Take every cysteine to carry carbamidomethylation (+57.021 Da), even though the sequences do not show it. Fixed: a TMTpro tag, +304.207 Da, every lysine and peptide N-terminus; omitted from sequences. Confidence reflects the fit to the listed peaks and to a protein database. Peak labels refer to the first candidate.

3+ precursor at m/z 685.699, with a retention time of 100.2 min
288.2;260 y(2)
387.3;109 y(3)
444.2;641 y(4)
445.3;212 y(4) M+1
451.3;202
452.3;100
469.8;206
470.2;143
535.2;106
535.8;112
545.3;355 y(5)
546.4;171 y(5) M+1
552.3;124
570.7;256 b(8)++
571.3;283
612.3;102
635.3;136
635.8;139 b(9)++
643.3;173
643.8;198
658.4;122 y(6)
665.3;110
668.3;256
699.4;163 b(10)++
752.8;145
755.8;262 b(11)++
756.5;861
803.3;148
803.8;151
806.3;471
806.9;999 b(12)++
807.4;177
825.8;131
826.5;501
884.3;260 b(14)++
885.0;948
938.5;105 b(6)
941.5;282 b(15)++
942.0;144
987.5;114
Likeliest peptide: FASAQEMAEQLTGVLR (confidence 90%)
Mods: only the fixed ones | Calculated monoisotopic mass: 2054.0791 Da | Backbone bonds with an ion: 9 of 15 | Species: Streptomyces formicae | Measured neutral mass: 2054.075 Da

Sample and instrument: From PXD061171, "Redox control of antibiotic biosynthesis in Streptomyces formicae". The biological source of the sample is Streptomyces formicae. The sample: material: whole-cell biomass; medium: SFM agar; time: 5 days growth. Cleaved with trypsin. These are CID spectra acquired on Orbitrap Eclipse. Expect fragment mass errors of up to 0.5 m/z.